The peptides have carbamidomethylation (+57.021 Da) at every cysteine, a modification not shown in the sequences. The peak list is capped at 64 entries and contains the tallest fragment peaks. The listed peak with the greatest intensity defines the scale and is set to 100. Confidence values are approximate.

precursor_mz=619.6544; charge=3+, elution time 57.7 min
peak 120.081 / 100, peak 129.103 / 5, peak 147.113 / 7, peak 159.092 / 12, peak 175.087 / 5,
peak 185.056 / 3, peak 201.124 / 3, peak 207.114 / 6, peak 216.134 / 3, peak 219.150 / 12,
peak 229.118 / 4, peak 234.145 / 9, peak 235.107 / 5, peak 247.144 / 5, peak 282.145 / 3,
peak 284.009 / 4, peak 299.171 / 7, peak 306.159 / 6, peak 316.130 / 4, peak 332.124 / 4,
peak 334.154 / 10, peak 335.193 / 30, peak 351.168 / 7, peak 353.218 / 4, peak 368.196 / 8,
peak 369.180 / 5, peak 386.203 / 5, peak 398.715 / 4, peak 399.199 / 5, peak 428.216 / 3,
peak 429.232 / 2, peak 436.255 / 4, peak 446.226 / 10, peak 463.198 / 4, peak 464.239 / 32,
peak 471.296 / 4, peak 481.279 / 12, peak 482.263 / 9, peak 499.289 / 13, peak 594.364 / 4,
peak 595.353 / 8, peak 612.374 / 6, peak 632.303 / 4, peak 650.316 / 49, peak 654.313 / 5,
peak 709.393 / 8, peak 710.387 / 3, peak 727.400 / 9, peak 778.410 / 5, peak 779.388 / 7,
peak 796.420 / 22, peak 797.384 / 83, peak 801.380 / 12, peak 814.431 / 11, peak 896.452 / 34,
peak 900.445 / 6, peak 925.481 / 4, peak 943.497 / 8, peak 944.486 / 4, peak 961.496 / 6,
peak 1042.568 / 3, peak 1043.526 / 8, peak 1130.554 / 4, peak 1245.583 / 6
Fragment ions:
y1 147.113
y2 234.145
y3 335.193
y4 464.239
y5 650.316
y6 797.384
y6++ 399.199
y7 896.452
y8 1043.526
y9 1130.554
y10 1245.583
b3 299.171
b4 386.203
b5 499.289
b6 612.374
b7 727.400
b8 814.431
b9 961.496
y1-H2O 129.103
y2-H2O 216.134
y4-H2O 446.226
y5-H2O 632.303
b3-NH3 282.145
b4-H2O 368.196
b4-NH3 369.180
b5-H2O 481.279
b5-NH3 482.263
b6-H2O 594.364
b7-H2O 709.393
b8-H2O 796.420
b9-H2O 943.497
b10-H2O 1042.568
a5 471.296
internal LS 201.124
internal SF-CO 207.114
internal FV-CO 219.150
internal ID 229.118
internal SF 235.107
internal FV 247.144
internal FW-CO 306.159
internal WE 316.130
internal FW 334.154
internal SLID 429.232
internal FWE 463.198
immonium F 120.081
ID: QGLSLIDSFVFWETSK
Estimated confidence: firm
Calculated mass: 1855.9356 Da | Precursor mass error: +3.1 ppm | Bonds covered: 13 of 15 | Protein: Raftlin-2 (RFTN2, Q52LD8) | Location: 294-309 | Observed mass: 1855.941 Da

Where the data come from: The sample under study is from Homo sapiens. enzyme=trypsin. How were the ions fragmented? By HCD.